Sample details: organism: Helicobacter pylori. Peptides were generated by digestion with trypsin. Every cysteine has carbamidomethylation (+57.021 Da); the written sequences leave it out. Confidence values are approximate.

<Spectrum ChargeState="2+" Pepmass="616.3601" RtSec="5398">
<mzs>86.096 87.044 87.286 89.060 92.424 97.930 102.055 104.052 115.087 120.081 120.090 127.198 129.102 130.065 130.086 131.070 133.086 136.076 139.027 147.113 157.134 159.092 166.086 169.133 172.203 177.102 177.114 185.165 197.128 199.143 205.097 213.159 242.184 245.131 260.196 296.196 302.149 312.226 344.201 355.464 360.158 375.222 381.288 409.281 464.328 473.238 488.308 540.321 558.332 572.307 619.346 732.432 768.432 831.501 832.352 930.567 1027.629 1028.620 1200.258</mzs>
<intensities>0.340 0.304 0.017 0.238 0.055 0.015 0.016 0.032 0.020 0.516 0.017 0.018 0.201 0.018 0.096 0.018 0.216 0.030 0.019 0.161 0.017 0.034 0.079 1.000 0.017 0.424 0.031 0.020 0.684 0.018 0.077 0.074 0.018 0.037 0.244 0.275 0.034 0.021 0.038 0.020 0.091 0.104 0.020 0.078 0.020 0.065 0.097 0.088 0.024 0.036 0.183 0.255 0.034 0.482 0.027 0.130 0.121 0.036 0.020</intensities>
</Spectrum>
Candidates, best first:
  GFPVVLMIDLK, 99%
Molecular formula: C59H98N12O14S; Explained intensity: 80%; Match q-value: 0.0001; From protein: 36 kDa antigen (HP_1488, P94851); Species: Helicobacter pylori
Matched peaks: PV-28 internal 169.133, PV internal 197.128, F immonium 120.081, y7 831.501, a2 177.102, L/I immonium 86.096, PVV internal 296.196, y6 732.432, y2 260.196, y1-18 129.102, y5 619.346, y1 147.113, y8 930.567, y9 1027.629, y3 375.222, y4 488.308, y1-17 130.086, MID internal 360.158, PVVLM internal 540.321, PVVL internal 409.281, b2 205.097, VL internal 213.159, VLM internal 344.201, LM internal 245.131, b3 302.149, M immonium 104.052, VVL internal 312.226, VL-28 internal 185.165, y2-18 242.184, VV internal 199.143